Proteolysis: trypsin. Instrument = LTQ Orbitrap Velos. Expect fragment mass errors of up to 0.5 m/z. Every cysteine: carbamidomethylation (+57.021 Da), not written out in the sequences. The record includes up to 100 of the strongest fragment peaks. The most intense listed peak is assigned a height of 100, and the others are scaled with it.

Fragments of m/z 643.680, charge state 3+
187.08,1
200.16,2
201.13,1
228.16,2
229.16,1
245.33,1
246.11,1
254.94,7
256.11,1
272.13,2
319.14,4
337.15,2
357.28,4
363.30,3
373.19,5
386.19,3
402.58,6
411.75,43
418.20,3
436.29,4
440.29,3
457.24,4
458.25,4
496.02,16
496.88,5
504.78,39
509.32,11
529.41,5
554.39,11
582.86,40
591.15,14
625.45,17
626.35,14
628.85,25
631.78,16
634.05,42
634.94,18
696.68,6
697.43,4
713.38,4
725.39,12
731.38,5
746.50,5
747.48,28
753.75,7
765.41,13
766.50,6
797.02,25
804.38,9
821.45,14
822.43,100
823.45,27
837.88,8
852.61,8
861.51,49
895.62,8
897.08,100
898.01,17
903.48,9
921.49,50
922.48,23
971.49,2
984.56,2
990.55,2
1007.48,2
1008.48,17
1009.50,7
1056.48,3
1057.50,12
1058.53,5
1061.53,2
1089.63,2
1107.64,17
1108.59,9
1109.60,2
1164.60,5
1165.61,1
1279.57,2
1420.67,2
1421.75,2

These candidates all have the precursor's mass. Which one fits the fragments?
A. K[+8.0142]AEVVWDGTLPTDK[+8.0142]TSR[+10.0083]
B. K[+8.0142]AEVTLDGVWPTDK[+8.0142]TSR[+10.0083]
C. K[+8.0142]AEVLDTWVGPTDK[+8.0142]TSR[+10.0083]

Answer: B, K[+8.0142]AEVTLDGVWPTDK[+8.0142]TSR[+10.0083].

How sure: 99%
Peaks accounted for: 272.13 [y2], 319.14 [b3-H2O], 337.15 [b3], 363.30 [y6++], 373.19 [y3], 411.75 [b8++], 418.20 [b4-H2O], 436.29 [b4], 504.78 [y8++], 509.32 [y4], 554.39 [y9++ or b10++], 582.86 [y10++], 631.78 [y11-NH3++ or y11-H2O++], 725.39 [y6], 747.48 [y13++ or b7-H2O], 765.41 [b7], 766.50 [b7 iso1], 797.02 [y14++], 804.38 [y7-H2O or b8-H2O], 822.43 [y7 or b8], 852.61 [y15-H2O++], 861.51 [y15++], 897.08 [y16++], 903.48 [b9-H2O], 921.49 [b9], 922.48 [b9 iso1], 1008.48 [y8], 1009.50 [y8 iso1], 1107.64 [y9 or b10], 1164.60 [y10], 1165.61 [y10 iso1], 1279.57 [y11], 1420.67 [b13], 1421.75 [b13 iso1]